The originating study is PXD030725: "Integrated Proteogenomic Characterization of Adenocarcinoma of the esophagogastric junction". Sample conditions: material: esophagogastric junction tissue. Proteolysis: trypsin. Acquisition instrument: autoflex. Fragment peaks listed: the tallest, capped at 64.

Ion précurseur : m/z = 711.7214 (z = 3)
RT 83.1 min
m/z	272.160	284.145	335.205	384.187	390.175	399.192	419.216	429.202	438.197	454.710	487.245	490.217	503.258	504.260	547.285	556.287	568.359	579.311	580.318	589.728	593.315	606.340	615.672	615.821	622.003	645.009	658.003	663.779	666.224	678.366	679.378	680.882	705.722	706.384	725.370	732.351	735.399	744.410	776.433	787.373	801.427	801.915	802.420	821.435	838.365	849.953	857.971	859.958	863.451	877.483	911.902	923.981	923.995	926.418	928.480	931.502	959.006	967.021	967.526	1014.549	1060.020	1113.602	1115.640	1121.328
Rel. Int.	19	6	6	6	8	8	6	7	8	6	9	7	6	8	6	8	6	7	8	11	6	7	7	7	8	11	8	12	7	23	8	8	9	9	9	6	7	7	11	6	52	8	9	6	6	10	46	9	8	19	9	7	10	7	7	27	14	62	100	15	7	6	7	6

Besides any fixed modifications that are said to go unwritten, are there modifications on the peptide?
No, nothing to report.

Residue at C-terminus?
R, arginine.

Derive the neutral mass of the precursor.
2132.142 Da, calculated as (m/z − 1.00728) × 3.

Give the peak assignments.
y6+ (776.433) | y7+ +T (877.483) | y8+ +H (1014.549) | y9+ +V (1113.602) | y12++ +QFV (744.410) | y13++ +N (801.427) | y14++ +L (857.971) | y15++ +F (931.502) | y16++ +A (967.021) | b3+ +TVA (272.160) | y12-H2O++ (735.399) | precursor-H2O+++ (705.722) | int NQF (390.175) | int FLNQ (503.258) | y16++ iso1 (967.526)

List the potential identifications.
TVAFLNQFVVHTVQFLNR (prob. 99%)

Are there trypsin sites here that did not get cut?
None were missed.

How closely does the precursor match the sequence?
The calculated m/z comes out at 711.7250, for an error of -5.0 ppm.

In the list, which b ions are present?
b3.